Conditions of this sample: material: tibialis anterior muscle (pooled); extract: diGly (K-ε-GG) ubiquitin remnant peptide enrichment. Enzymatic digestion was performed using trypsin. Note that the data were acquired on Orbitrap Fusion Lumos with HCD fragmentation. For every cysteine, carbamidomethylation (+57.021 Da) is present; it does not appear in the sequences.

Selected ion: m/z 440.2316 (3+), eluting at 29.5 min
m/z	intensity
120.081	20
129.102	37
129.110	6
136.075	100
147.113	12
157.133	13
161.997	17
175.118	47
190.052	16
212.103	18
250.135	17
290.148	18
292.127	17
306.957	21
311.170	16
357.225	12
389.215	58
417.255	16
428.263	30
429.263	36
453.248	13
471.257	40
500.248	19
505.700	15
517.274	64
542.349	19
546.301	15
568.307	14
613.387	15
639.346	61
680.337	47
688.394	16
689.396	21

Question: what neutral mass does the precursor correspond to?
It is 1317.673 Da, since (m/z − 1.00728) × 3 gives that value.

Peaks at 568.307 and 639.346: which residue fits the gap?
Measured gap 71.039 versus residue mass 71.037: a match to alanine (A).

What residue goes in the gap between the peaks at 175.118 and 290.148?
The observed gap, 115.030, agrees with the residue mass of aspartate (D), 115.027.

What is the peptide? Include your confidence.
K(gg)LDPAYQVDR [0.99]

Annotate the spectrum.
immonium Y at 136.08 | y1 at 175.12 | y4-H2O^2+ at 250.14 | y2 at 290.15 | int. YQ at 292.13 | b5-H2O^2+ at 311.17 | y3 at 389.22 | b3-H2O at 453.25 | b3 at 471.26 | y4-NH3 at 500.25 | y4 at 517.27 | b4 at 568.31 | b5 at 639.35 | y5 at 680.34

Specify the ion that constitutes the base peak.
The m/z 136.075 peak is immonium Y, meaning the immonium ion of tyrosine.

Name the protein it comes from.
Myosin-binding protein C, fast-type (Mybpc2, Q5XKE0), residues 256 to 265.

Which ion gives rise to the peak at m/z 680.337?
At m/z 680.337: y5, corresponding to the last 5 residues (YQVDR), charge 1+.

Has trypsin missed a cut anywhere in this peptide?
There are none.